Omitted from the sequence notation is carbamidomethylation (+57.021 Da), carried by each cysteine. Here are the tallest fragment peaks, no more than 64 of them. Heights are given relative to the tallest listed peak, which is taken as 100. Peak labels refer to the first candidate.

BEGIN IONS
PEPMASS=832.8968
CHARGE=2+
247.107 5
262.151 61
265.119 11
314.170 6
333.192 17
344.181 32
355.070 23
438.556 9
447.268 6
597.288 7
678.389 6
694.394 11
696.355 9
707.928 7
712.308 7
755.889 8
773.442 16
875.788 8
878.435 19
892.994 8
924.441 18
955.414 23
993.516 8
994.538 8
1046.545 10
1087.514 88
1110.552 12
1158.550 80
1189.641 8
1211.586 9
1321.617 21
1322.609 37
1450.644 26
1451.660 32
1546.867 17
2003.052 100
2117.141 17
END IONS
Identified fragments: y2 +WK at 333.192, y5 +FTI at 694.394, y7 +DD at 924.441, y8 +Y at 1087.514, y9 +A at 1158.550, y10 +Y at 1321.617, y11 +E at 1450.644, b3 +TLE at 344.181
Putative peptide: TLEYAYDDFTIWK
Certainty: near certain
Explained intensity: 37%
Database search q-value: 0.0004
Protein: Alpha-1,2-mannosidase, putative (SAMN05444388_12123, A0A1M5VYE6)
Observed mass: 1663.779 Da

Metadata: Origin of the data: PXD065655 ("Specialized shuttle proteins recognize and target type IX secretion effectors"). The analysed material came from Flavobacterium johnsoniae. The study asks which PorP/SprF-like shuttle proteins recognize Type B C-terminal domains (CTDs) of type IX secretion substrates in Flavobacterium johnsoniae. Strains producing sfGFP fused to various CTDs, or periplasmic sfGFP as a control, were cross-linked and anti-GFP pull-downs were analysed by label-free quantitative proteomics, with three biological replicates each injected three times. Sample conditions: strain: CJ1827 (streptomycin-resistant derivative of ATCC 17061); material: cell lysate; medium: Casitone Yeast Extract (CYE); extract: anti-GFP co-immunoprecipitation after DSSO cross-linking. The proteins were cleaved with trypsin. Run on Q Exactive Plus. The software merged each recognised isotope cluster into one peak at charge 1.